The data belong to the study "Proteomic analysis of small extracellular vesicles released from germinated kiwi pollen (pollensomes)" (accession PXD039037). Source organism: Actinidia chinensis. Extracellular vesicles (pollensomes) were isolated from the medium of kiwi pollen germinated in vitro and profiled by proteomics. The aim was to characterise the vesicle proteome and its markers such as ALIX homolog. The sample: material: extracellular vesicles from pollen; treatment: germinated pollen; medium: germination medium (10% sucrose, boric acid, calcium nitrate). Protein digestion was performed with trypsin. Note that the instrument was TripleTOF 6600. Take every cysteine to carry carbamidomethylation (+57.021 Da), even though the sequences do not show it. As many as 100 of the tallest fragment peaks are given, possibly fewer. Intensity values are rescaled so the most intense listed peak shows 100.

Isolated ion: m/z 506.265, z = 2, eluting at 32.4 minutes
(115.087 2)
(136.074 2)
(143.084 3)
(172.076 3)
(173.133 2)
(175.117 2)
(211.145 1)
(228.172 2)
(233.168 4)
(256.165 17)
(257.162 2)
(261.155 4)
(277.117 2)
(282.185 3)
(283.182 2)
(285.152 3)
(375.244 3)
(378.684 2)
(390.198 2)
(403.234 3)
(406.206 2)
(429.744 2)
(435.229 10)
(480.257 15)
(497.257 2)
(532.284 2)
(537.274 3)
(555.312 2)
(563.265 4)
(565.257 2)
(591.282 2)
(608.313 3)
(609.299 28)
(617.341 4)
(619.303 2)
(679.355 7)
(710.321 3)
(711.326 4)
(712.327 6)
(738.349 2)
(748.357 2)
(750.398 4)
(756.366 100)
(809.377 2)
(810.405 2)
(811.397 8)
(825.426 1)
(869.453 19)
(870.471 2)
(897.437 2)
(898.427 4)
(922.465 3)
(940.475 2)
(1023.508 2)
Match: AAIFESFAR (prob. 0.99)
Elemental formula: C47H70N12O13; Matched intensity: 67%; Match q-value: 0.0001; Order not fixed by the main ion series: F7-A8
Peak identities: 115.09 (a2); 143.08 (b2); 175.12 (y1); 228.17 (a3); 256.17 (b3); 277.12 (int(FE)); 378.68 (y6++); 403.23 (b4); 435.23 (y7++); 480.26 (y4); 497.26 (prec-H2O++); 532.28 (b5); 591.28 (y5-H2O); 609.30 (y5); 619.30 (b6); 738.35 (y6-H2O); 748.36 (b7-H2O); 756.37 (y6); 869.45 (y7)